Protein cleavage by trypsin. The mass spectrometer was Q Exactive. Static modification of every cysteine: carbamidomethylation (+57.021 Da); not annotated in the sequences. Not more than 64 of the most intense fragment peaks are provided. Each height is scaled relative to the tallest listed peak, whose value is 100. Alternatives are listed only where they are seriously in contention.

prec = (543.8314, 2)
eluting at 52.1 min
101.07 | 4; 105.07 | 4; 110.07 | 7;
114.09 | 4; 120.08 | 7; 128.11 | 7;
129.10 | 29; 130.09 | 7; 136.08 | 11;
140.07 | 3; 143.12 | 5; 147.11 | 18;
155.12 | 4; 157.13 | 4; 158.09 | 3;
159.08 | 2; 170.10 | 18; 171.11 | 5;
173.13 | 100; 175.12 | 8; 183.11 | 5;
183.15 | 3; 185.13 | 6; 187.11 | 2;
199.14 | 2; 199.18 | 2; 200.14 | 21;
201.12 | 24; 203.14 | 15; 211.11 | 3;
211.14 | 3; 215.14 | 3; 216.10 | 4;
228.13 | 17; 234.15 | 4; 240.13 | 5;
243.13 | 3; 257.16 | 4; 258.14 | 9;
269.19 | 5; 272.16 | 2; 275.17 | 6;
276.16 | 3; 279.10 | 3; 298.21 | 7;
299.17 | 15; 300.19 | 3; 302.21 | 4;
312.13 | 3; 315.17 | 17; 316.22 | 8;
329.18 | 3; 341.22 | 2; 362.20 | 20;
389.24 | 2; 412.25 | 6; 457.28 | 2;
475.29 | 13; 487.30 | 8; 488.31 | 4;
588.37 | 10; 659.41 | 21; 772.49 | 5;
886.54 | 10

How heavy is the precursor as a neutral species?
From (m/z − 1.00728) × 2 we get 1085.648 Da.

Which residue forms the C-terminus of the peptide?
Lysine (K).

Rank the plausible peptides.
SINIAILSQK
Est. probability: 0.99

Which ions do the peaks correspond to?
- 147.11: y1
- 275.17: y2
- 362.20: y3
- 475.29: y4
- 588.37: y5
- 659.41: y6
- 772.49: y7
- 886.54: y8
- 201.12: b2
- 315.17: b3
- 129.10: y1-H2O
- 130.09: y1-NH3
- 257.16: y2-H2O
- 258.14: y2-NH3
- 457.28: y4-H2O
- 183.11: b2-H2O
- 173.13: a2
- 157.13: int IA-CO
- 185.13: int IA
- 200.14: int IN-CO
- 216.10: int SQ
- 228.13: int IN
- 298.21: int IAI
- 299.17: int NIA
- 329.18: int LSQ
- 341.22: int INI
- 412.25: int INIA
- 101.07: imm Q

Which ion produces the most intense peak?
m/z 173.13 is assigned as a2, that is, the first 2 residues (SI), charge 1+, minus CO.

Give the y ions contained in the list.
y1, y2, y3, y4, y5, y6, y7 and y8.

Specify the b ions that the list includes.
b2 and b3.